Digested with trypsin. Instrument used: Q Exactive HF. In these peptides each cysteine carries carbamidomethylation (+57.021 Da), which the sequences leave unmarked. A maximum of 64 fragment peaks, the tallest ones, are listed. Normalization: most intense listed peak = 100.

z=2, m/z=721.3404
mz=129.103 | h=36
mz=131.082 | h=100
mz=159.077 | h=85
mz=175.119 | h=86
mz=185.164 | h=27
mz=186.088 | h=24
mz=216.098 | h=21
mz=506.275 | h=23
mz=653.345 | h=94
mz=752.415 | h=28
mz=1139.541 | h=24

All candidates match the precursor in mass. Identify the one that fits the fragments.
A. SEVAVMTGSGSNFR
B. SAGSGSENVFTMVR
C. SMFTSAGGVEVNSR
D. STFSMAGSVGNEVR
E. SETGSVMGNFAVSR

(B)
How many b and y ions match? 1 for A, 7 for B, 1 for C, 1 for D and 1 for E.

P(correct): 0.99
Assigned peaks:
ion	m/z
a2+	131.082
b2+	159.077
y1+	175.119
b3+	216.098
y4+	506.275
y5+	653.345
y6+	752.415
y10+	1139.541